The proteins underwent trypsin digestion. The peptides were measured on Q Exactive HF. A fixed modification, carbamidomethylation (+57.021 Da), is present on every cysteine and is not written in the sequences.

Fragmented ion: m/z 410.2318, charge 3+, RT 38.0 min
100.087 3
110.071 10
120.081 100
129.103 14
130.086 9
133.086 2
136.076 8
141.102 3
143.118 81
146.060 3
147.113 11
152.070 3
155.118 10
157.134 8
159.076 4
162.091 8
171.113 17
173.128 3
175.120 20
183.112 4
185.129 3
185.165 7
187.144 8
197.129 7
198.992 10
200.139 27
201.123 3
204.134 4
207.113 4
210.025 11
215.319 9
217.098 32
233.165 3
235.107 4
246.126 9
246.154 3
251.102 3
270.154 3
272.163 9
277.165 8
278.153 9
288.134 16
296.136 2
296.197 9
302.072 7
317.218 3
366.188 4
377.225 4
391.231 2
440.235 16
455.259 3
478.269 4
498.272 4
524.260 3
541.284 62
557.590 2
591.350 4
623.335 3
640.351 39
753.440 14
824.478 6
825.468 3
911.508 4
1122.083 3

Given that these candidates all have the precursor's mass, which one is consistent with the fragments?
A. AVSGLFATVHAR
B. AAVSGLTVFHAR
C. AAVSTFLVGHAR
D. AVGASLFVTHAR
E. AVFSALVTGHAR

Option E.

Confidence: firm, 99%
Labelled peaks: 120.081: imm. F; 143.118: a2; 541.284: y5; 640.351: y6; 217.098: FS-H2O internal; 175.120: y1; 171.113: b2; 440.235: y4; 753.440: y7; 110.071: imm. H; 272.163: SAL internal; 157.134: AL-CO internal; 824.478: y8; 377.225: y7 2+; 366.188: y3-NH3; 911.508: y9; 159.076: SA internal; 183.112: VT-H2O internal; 235.107: FS internal; 207.113: FS-CO internal; 173.128: VT-CO internal; 623.335: y6-NH3; 185.129: AL internal; 201.123: VT internal; 524.260: y5-NH3; 246.154: y2; 296.136: TGH internal